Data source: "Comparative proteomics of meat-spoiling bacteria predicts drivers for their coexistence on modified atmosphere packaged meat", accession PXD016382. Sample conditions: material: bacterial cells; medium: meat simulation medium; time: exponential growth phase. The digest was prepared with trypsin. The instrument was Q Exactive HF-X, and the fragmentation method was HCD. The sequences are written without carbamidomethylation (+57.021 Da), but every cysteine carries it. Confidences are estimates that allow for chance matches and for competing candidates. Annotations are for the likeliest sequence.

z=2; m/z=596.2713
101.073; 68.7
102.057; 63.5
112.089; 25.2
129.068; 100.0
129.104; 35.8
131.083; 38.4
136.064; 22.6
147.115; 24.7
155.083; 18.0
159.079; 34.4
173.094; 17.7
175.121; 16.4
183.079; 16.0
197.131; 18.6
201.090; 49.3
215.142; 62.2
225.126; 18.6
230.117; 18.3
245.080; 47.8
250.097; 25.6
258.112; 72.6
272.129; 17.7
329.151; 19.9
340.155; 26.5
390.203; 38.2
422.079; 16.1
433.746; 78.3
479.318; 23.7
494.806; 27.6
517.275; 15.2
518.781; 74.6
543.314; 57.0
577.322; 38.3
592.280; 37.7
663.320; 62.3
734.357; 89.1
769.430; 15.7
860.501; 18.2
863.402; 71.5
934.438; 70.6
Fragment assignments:
- a(2), 101.073
- E immonium, 102.057
- b(2), 129.068
- y(1)-H2O, 129.104
- y(1), 147.115
- int. AE-CO, 173.094
- int. AE-H2O, 183.079
- int. AE, 201.090
- a(3), 230.117
- b(3), 258.112
- int. AEA, 272.129
- b(4), 329.151
- y(3), 390.203
- y(4), 592.280
- y(5), 663.320
- y(6), 734.357
- y(7), 863.402
- y(8), 934.438
Candidate: GAEAEAAW[Oxidation]NEK [90%]
Formula: C50H74N14O20 | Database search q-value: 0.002 | Source protein: Transketolase (tkt, A0AAW9JZU0) | Protein's organism: Carnobacterium maltaromaticum | Precursor neutral mass: 1190.528 Da